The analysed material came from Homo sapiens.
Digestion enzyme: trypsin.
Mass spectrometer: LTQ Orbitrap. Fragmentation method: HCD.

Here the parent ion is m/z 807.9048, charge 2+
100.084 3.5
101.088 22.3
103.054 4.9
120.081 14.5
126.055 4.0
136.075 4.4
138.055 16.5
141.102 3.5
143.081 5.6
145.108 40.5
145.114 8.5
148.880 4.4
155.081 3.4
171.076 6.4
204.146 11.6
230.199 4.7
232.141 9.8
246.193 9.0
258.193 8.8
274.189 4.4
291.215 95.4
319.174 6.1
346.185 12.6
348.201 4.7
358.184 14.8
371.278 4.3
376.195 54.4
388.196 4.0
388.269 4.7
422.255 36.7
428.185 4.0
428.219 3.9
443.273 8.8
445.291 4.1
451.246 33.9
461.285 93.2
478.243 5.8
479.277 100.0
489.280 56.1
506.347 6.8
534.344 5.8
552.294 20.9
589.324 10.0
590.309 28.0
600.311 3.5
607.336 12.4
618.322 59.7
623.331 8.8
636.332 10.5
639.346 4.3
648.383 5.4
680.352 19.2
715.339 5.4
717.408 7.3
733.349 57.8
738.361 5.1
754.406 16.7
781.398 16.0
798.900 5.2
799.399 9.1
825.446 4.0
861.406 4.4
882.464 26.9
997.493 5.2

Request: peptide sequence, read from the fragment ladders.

Converting the precursor at m/z 807.9048 (2+) to neutral mass gives 1613.795 Da.

y series, C-terminal residue first, counted from water plus a proton (19.018):
y1 291.215: +272.197 = K(+144.10)
y2 422.255: +131.040 = M
y3 479.277: +57.022 = G
y4 607.336: +128.059 = Q
y5 754.406: +147.070 = F
y6 825.446: +71.040 = A
y7 882.464: +57.018 = G
y8 997.493: +115.029 = perhaps D
Delta mass, final y ion to intact peptide (MH+): 617.31 = a gap, not read here

b-ion ladder, read starting at the N-terminus, from a single proton (1.007):
b1 232.141: +231.134 = S with the terminal +144.10
b2 319.174: +87.033 = S
b3 376.195: +57.021 = G
b4 489.280: +113.085 = L/I
b5 618.322: +129.042 = E
b6 733.349: +115.027 = perhaps D
b ion 861.406: +128.057 = a gap, perhaps Q, or A + G

Partial sequence: [iTRAQ4plex]-SSGLE<115.027>GAFQGMK[iTRAQ4plex]. Leu and Ile weigh the same, so both are written L.

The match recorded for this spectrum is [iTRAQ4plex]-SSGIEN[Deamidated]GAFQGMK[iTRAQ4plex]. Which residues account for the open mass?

N[Deamidated] weighs 115.027, for the gap of 115.027.
Whole peptide: calculated 1613.796 Da, measured 1613.795.

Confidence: 0.99
Assigned peaks: 291.215 (y1), 422.255 (y2), 479.277 (y3), 607.336 (y4), 754.406 (y5), 825.446 (y6), 882.464 (y7), 997.493 (y8), 232.141 (b1), 319.174 (b2), 376.195 (b3), 489.280 (b4), 618.322 (b5), 733.349 (b6), 861.406 (b8), 274.189 (y1-NH3), 589.324 (y4-H2O), 590.309 (y4-NH3), 358.184 (b3-H2O), 600.311 (b5-H2O), 715.339 (b6-H2O), 204.146 (a1), 348.201 (a3), 461.285 (a4), 798.900 (p-H2O++), 799.399 (p-NH3++), 120.081 (imm(F)), 145.108 (whole tag)